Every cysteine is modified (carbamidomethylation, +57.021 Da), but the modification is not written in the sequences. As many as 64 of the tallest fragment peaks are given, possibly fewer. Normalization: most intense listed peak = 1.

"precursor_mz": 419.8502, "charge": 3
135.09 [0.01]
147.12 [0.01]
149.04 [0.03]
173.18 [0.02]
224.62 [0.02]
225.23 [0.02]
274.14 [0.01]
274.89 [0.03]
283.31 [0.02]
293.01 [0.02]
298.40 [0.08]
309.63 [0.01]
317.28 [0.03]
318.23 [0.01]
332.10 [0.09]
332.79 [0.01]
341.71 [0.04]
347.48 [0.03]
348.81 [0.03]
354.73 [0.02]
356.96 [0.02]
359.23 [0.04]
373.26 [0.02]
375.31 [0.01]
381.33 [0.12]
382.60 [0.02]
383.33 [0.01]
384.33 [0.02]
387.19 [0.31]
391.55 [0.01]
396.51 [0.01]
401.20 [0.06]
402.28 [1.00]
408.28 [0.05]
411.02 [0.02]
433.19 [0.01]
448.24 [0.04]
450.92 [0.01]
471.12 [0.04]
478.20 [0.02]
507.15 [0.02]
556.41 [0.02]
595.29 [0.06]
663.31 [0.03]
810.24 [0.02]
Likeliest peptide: KS(+79.97)S(+79.97)LSFMGIK
Estimated probability: 0.70
Next best: KS(+79.97)SLS(+79.97)FMGIK - 0.20; KSS(+79.97)LS(+79.97)FMGIK - 0.05
Neutral mass: 1256.529 Da
Peak annotations, assuming the first: 298.40 is y5++, 317.28 is y3, 332.10 is b5++, 341.71 is y6++, 387.19 is prec-H3PO4+++, 448.24 is y4, 471.12 is b7++, 507.15 is b9-H3PO4++, 595.29 is y5, 663.31 is b5

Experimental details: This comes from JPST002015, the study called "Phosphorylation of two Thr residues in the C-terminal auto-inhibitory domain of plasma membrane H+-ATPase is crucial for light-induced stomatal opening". This one is from Arabidopsis thaliana. Experimental condition: material: guard cell protoplasts; extract: phosphopeptides (HAMMOC enrichment). The protease used was trypsin. The peptides were measured on LTQ Orbitrap. Fragment masses are of low resolution, good to about 0.5 m/z.